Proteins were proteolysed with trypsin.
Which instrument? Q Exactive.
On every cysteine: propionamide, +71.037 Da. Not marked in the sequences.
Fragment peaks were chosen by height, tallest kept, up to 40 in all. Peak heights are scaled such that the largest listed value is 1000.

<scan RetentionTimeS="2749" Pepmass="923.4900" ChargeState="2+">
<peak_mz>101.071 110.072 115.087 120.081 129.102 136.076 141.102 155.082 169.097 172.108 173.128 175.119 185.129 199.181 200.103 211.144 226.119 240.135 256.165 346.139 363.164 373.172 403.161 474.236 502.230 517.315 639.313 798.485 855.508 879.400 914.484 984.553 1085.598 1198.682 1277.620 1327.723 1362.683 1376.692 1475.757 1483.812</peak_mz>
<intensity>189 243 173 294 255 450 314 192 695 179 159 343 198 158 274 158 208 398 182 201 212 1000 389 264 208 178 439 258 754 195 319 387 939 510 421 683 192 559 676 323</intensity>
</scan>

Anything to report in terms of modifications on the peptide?
Modifications to report: none.

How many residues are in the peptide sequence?
18 residues in total.

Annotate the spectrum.
175.12 y1; 517.32 y5; 798.49 y8; 855.51 y9; 984.55 y10; 1085.60 y11; 1198.68 y12; 1327.72 y13; 1483.81 y15; 200.10 b2; 363.16 b3; 346.14 b3-17; 403.16 b4-17; 502.23 b5-17; 101.07 a1; 172.11 a2; 914.48 p-18^2+; 155.08 int GP; 185.13 int LA; 211.14 int PL; 136.08 Imm-Y

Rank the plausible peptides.
QAYGVEITEGPLAGLTAR
ID confidence: secure, 99%
Alternative assignments: n/a